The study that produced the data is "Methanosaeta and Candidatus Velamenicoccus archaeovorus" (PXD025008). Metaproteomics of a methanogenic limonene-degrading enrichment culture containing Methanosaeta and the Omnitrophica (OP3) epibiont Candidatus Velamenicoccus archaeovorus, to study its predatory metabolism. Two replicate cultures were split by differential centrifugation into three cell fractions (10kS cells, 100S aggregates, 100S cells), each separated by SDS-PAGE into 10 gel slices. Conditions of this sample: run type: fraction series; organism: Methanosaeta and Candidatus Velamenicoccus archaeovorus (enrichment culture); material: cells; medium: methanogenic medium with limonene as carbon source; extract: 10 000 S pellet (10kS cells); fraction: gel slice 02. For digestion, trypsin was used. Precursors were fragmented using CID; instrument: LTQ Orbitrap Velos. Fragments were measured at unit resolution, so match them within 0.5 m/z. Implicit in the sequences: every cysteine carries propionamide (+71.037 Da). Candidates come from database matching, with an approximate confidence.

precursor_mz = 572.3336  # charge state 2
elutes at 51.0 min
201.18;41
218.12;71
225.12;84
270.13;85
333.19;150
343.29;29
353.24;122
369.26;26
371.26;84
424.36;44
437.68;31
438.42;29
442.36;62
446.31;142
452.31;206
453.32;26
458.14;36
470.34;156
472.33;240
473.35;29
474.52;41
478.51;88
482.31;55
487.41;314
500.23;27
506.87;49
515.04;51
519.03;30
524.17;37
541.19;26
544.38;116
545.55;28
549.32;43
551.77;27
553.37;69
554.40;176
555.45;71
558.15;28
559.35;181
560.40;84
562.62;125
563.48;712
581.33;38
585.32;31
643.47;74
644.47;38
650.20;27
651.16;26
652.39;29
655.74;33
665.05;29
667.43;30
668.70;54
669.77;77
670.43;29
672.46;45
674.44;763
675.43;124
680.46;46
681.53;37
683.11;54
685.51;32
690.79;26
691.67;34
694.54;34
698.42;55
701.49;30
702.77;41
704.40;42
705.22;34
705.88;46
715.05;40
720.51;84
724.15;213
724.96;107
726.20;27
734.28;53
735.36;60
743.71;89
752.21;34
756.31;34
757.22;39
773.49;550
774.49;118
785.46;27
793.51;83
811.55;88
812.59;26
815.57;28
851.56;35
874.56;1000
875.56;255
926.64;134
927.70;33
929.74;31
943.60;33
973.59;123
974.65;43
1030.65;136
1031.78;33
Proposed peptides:
#1 LGVTVDIIDAK 99%
Mods: none
Molecular formula: C51H90N12O17
Theoretical neutral mass: 1142.6547 Da
Error: -1.8 ppm
Share of listed intensity explained: 64%
Backbone bonds with an ion: 9 of 10
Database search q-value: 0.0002
Measured neutral mass: 1142.653 Da
Order taken from the database: A10-K11
Fragment annotation: y8 874.56 | y6 674.44 | precursor-H2O^2 563.48 | y7 773.49 | y9^2 487.41 | y8 13C 875.56 | b5-H2O 452.31 | y5 559.35 | b5 470.34 | y3 333.19 | y4 446.31 | y10 1030.65 | b9 926.64 | y6 13C 675.43 | y9 973.59 | b4-H2O 353.24 | y7 13C 774.49 | y9-H2O^2 478.51 | b8 811.55 | b3 270.13 | b4 371.26 | y5 13C 560.40 | b8-H2O 793.51 | y2 218.12 | b7 698.42 | b7-H2O 680.46 | y9 13C 974.65 | y2-NH3 201.18 | b9 13C 927.70 | y10 13C 1031.78 | b6 585.32 | a4 343.29 | b8 13C 812.59 | b5-H2O 13C 453.32